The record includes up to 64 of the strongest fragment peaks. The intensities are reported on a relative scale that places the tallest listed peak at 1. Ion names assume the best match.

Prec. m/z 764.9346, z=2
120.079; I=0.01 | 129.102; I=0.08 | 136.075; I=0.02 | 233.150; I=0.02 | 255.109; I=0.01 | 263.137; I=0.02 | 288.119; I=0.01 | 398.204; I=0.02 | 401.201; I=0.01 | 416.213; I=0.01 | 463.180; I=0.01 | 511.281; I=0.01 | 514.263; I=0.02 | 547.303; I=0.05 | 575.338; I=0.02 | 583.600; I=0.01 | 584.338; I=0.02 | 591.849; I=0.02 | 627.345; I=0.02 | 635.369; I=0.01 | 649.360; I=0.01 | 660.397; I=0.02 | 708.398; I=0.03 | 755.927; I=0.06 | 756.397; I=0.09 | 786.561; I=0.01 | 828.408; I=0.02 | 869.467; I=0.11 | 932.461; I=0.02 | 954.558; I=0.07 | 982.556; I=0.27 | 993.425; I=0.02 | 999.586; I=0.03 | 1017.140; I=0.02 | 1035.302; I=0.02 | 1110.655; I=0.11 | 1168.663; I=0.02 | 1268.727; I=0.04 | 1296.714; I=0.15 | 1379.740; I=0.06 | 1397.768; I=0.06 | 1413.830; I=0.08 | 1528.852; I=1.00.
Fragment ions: 233.150: y2 | 547.303: y5 | 660.397: y6 | 1413.830: y12 | 514.263: b4 | 627.345: b5 | 756.397: b6 | 869.467: b7 | 982.556: b8 | 1110.655: b9 | 584.338: b10(2+) | 1296.714: b11 | 1397.768: b12 | 401.201: y4-H2O | 255.109: b2-NH3 | 575.338: b10-H2O(2+) | 1379.740: b12-H2O | 954.558: a8 | 1268.727: a11 | 755.927: precursor-H2O(2+) | 1528.852: precursor | 288.119: internal-GET | 416.213: internal-KGET
Candidates, best first:
#1 DRLEIELLKGETI (confidence 99%)
Modifications: none
Theoretical neutral mass: 1527.8508 Da
Matched intensity: 85%
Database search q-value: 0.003
Protein: Vascular cell adhesion protein 1 (VCAM1, P19320)
Location: 434-446
Protein's organism: Homo sapiens
Precursor neutral mass: 1527.855 Da
Order not shown by the fragments: R2-E4

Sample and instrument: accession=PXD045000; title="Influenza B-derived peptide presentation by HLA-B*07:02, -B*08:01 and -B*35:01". The material is from Homo sapiens. The peptides were measured without protease digestion. The spectra were recorded on Q Exactive.